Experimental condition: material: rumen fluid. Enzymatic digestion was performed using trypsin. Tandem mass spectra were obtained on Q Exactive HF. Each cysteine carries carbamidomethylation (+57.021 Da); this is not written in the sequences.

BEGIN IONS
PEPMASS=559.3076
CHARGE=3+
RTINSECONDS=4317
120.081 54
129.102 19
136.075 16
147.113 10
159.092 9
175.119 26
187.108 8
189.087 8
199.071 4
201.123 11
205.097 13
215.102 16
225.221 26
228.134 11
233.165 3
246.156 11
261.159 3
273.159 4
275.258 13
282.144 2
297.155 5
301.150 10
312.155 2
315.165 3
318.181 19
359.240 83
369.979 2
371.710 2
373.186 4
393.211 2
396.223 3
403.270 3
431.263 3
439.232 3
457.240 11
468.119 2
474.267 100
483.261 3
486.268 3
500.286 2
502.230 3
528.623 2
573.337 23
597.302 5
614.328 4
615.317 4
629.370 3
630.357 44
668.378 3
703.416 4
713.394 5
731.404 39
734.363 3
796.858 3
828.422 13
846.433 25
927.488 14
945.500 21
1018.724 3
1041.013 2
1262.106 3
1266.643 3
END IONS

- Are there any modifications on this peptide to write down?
  Yes, deamidation on N13.

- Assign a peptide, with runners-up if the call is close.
  1) FGLLNSVVDTGVN(deam)LAR - 0.99

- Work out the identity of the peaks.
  {"y4": 474.267, "y3": 359.240, "F immonium": 120.081, "y6": 630.357, "b7": 731.404, "y1": 175.119, "y8": 846.433, "y5": 573.337, "b9": 945.500, "b3": 318.181, "internal VD": 215.102, "b9-H2O": 927.488, "b2": 205.097, "y8-H2O": 828.422, "internal LN": 228.134, "y4-NH3": 457.240, "y2": 246.156, "internal NSV": 301.150, "internal SV": 187.108, "internal LNS-H2O": 297.155, "b7-H2O": 713.394, "b6-NH3": 615.317, "a7": 703.416, "b6-H2O": 614.328, "internal LNS": 315.165, "a4": 403.270, "b4": 431.263}

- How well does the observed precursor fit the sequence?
  Against the calculated m/z of 559.3053, the error is +4.1 ppm.

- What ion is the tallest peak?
  The ion observed at m/z 474.267 is y4. It represents the last 4 residues (NLAR), charge 1+.

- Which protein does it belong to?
  Lipid-binding serum glycoprotein N-terminal domain-containing protein (LOC102170799, A0A452FIU2), residues 184 to 199 (other genes whose proteins hold it: 1).